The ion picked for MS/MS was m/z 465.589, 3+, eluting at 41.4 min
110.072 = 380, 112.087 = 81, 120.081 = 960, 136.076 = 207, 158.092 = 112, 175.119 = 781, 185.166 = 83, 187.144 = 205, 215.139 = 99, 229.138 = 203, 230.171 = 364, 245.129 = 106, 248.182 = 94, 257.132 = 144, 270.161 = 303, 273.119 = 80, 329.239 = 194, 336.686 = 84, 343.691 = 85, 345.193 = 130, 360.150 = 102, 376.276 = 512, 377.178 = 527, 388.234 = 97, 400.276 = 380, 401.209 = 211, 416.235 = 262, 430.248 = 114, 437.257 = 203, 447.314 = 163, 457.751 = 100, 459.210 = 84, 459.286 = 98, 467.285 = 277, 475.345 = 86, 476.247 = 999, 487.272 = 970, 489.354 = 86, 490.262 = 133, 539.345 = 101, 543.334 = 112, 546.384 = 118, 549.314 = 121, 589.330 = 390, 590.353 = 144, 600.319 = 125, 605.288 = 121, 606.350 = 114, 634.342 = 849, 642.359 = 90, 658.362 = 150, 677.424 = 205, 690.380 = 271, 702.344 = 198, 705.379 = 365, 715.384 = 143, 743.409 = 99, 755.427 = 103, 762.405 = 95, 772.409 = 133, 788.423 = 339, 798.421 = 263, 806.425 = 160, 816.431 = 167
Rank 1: (tmt)-DAAFATLVSDR 0.99
PTMs: a TMT 6/10/11-plex tag on the N-terminus; Theoretical neutral mass: 1393.7404 Da; Neutral mass: 1393.745 Da
Peaks accounted for:
y4	476.247
b3	487.272
F immonium	120.081
b4	634.342
y1	175.119
y3	377.178
y5	589.330
b5	705.379
tag ion	230.171
b6-18	788.423
y6	690.380
b2	416.235
internal TL-28	187.144
b6	806.425
y9^2	490.262
a4	606.350
y1-17	158.092
y3-17	360.150
internal TL	215.139
y7-18	743.409
y6-18^2	336.686
R-17 immonium	112.087
y2-17	273.119

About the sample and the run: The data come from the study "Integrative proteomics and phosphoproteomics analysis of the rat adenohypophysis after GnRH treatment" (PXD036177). The sample analysed here came from Rattus norvegicus. Conditions of this sample: material: adenohypophysis; multiplexed conditions: negative control and GnRH (gonadorelin) treated. Cleaved with trypsin. Instrument: Q Exactive HF (fragmentation by HCD).